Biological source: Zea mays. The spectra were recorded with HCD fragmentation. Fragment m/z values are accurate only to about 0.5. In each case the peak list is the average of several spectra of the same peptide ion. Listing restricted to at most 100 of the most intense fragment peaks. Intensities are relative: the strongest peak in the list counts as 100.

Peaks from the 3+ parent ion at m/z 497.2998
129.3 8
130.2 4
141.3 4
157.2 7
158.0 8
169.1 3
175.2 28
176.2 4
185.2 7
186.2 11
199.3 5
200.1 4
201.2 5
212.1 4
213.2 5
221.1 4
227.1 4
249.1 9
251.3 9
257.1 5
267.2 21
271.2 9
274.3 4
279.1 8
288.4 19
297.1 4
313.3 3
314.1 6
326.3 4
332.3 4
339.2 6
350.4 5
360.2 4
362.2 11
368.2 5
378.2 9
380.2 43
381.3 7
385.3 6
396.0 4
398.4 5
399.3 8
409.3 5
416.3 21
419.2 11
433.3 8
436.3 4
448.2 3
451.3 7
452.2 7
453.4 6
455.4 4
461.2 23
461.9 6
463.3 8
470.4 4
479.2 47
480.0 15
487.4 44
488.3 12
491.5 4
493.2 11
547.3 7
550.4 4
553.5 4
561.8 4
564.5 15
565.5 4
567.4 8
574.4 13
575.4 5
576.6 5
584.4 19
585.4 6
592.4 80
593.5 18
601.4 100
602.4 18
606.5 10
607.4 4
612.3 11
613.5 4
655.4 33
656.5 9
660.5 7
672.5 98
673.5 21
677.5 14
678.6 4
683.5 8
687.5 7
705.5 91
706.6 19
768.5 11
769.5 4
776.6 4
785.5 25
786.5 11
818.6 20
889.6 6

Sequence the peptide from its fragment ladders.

For the precursor at m/z 497.2998 in charge state 3+, the neutral mass is 1488.878 Da.

The y ladder begins at 19.018 (water plus a proton) and is read from the C-terminus:
y1 175.2: +156.2 = R
y2 288.4: +113.2 = L/I
y3 416.3: +127.9 = K/Q
y4 487.4: +71.1 = A
y5 601.4: +114.0 = N
y6 672.5: +71.1 = A
y7 785.5: +113.0 = L/I
Subtracting the last y ion from MH+: 704.4 = a gap, left open

b ladder, read from the N-terminal end, beginning with a proton (1.007):
b2 267.2: +266.2 = a gap that fits C + Y, or E + H (order open)
b3 380.2: +113.0 = L/I
b5 592.4: +212.2 = a gap that fits D + P, or L/I + V (order open)
b6 705.5: +113.1 = L/I
b7 818.6: +113.1 = L/I
b8 889.6: +71.0 = A

So far the sequence reads [gap 266.2]L[gap 212.2]LLANA(K/Q)LR, with masses in place of the unread parts. I and L are not distinguished.

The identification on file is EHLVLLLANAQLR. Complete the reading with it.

EH weighs 266.102, for the gap of 266.2.
VL weighs 212.152, for the gap of 212.2.
The whole peptide comes to 1488.878 Da, against 1488.878 measured.

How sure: 99%
Fragment matches:
157.2,y1-H2O
175.2,y1
249.1,b2-H2O
267.2,b2
271.2,y2-NH3
288.4,y2
362.2,b3-H2O
380.2,b3
381.3,b3 M+1
399.3,y3-NH3
416.3,y3
487.4,y4
488.3,y4 M+1
564.5,a5
574.4,b5-H2O
575.4,b5-H2O M+1
584.4,y5-NH3
585.4,y5-NH3 M+1
592.4,b5
593.5,b5 M+1
601.4,y5
602.4,y5 M+1
612.3,y11(2+)
655.4,y6-NH3
656.5,y6-NH3 M+1
672.5,y6
673.5,y6 M+1
705.5,b6
706.6,b6 M+1
768.5,y7-NH3
769.5,y7-NH3 M+1
785.5,y7
786.5,y7 M+1
818.6,b7
889.6,b8